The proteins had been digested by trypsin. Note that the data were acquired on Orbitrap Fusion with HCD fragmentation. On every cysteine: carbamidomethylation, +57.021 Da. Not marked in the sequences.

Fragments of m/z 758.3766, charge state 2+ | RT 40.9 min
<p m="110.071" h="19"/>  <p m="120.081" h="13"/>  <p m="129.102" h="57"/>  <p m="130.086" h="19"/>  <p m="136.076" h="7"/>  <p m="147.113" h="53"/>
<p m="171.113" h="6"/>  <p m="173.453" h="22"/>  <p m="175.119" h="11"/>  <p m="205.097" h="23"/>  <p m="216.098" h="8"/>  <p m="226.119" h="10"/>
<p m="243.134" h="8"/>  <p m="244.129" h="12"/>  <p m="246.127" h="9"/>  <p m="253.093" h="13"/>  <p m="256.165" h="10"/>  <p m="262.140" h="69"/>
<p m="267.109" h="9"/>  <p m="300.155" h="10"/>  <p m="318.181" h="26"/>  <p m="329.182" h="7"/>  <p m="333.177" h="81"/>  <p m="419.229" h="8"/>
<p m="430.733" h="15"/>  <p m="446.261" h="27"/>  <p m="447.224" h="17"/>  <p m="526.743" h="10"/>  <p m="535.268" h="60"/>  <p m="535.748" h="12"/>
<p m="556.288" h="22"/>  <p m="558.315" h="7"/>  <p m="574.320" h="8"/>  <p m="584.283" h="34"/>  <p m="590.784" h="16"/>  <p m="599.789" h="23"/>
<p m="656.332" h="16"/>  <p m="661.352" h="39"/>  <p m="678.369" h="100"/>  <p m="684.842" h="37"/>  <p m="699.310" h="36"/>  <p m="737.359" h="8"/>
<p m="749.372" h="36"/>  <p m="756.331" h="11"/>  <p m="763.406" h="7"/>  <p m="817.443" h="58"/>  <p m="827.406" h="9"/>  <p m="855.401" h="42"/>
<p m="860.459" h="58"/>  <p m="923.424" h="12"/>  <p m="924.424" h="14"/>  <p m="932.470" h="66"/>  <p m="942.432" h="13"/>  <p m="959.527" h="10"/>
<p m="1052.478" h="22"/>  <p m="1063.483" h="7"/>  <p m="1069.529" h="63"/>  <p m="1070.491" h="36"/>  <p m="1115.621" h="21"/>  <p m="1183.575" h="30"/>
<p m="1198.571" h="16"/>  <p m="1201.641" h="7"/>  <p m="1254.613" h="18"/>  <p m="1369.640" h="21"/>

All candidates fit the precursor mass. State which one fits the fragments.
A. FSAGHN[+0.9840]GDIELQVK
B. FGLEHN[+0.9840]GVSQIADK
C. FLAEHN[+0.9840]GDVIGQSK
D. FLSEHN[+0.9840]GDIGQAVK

Answer: B
For the b and y ions, the match counts are 3 for A, 27 for B, 4 for C and 3 for D.

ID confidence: 0.99
What each peak is: 333.177: y3, 262.140: y2, 932.470: y9, 1069.529: y10, 535.268: y10^2, 817.443: y8, 129.102: y1-H2O, 147.113: y1, 855.401: b8, 661.352: y6, 684.842: y13^2, 699.310: b6, 1070.491: b10, 749.372: parent-H2O^2, 584.283: b5, 1183.575: b11, 446.261: y4, 318.181: b3, 599.789: y11^2, 205.097: b2, 556.288: a5, 1052.478: b10-H2O, 1369.640: b13, 130.086: y1-NH3, 110.071: immonium H, 1254.613: b12, 447.224: b4, 1198.571: y11, 590.784: y11-H2O^2, 656.332: y12^2, 924.424: b9-H2O, 120.081: immonium F, 253.093: int(HN[+0.9840]), 942.432: b9, 244.129: y2-H2O, 535.748: b10^2, 756.331: b7, 300.155: int(GLE), 526.743: b10-H2O^2, 827.406: a8, 267.109: int(EH), 216.098: int(SQ), 419.229: a4, 574.320: y5, 243.134: int(LE), 329.182: int(SQI), 171.113: int(GL)